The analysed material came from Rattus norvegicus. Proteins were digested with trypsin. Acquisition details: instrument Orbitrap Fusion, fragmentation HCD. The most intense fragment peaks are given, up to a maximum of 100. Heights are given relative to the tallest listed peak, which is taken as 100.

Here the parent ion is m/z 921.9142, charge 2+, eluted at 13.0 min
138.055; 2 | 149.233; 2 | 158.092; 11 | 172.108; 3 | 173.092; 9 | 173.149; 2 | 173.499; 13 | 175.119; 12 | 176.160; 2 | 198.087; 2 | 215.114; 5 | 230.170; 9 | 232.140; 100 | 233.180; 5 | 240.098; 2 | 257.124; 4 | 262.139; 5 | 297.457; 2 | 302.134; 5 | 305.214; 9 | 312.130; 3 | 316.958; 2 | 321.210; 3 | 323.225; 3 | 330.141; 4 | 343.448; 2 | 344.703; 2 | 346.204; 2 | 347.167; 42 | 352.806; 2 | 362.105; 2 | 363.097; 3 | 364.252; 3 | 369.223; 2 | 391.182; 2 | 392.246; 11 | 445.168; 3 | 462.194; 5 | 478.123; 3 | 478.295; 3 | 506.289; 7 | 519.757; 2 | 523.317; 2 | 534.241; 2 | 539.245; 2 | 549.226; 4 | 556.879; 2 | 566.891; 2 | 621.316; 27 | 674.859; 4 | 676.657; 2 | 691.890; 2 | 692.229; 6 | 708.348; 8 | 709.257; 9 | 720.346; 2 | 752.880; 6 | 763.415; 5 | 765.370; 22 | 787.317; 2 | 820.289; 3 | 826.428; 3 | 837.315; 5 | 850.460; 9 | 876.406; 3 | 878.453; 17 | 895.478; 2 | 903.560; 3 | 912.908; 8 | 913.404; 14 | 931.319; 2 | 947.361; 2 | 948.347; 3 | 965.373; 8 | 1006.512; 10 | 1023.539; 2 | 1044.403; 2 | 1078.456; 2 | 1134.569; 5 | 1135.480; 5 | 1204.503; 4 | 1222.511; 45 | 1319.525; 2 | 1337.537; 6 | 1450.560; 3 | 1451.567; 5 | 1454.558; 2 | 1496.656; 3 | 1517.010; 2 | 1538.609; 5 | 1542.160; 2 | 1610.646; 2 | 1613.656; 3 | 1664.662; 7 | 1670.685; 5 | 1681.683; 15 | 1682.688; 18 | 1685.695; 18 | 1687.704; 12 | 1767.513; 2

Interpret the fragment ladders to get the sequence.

The neutral mass of the precursor (m/z 921.9142, 2+) is 1841.814 Da.

Start at 19.018 (water plus a proton) and follow the y series from the C-terminus:
y1 175.119: +156.101 = R
y2 232.140: +57.021 = G
y3 347.167: +115.027 = D
y4 462.194: +115.027 = D
y5 549.226: +87.032 = S
y6 709.257: +160.031 = C(+57.02)
y7 837.315: +128.058 = Q
y8 965.373: +128.058 = Q
y9 1078.456: +113.083 = L/I
y10 1135.480: +57.024 = G
y11 1222.511: +87.031 = S
y12 1337.537: +115.026 = D
Intact peptide (MH+) less the final y ion: 505.28 = a mass that would fit N + S, after taking off the terminal +304.21

b ions read from the N-terminal end; the starting point is a proton (1.007):
b1 392.246: +391.239 = S with the terminal +304.21
b2 506.289: +114.043 = N
b3 621.316: +115.027 = D
b4 708.348: +87.032 = S
b5 765.370: +57.022 = G
b6 878.453: +113.083 = L/I
b7 1006.512: +128.059 = Q
b8 1134.569: +128.057 = Q
b 1496.656: +362.087 = an unread stretch
Beyond the last b ion, up to the whole peptide (MH+, less water): 328.15 = an unread stretch

The assignment is [+304.2071]-SNDSGIQQC[+57.0215]SDDGR, and calculation gives its mass as 1841.813 Da. These steps cannot tell L from I.

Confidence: 0.99
Ion assignments: y2+ at 232.14; y11+ at 1222.51; y3+ at 347.17; b3+ at 621.32; b5+ at 765.37; b6+ at 878.45; parent-NH3++ at 913.40; y1+ at 175.12; y1-NH3+ at 158.09; b1+ at 392.25; b7+ at 1006.51; y6+ at 709.26; whole tag at 305.21; a6+ at 850.46; b4+ at 708.35; parent-H2O++ at 912.91; y8+ at 965.37; b2+ at 506.29; y6-NH3+ at 692.23; y12+ at 1337.54; y2-NH3+ at 215.11; y10+ at 1135.48; y7+ at 837.32; b8+ at 1134.57; y4+ at 462.19; int QQ at 257.12; y3-NH3+ at 330.14; y5+ at 549.23; y11-H2O+ at 1204.50; b11+ at 1496.66; y8-NH3+ at 948.35; y4-NH3+ at 445.17; y7-NH3+ at 820.29; a1+ at 364.25; int C[+57.0215]SD at 363.10; a2+ at 478.30; int C[+57.0215]SDD at 478.12; y12-H2O+ at 1319.53; y9+ at 1078.46; y8-H2O+ at 947.36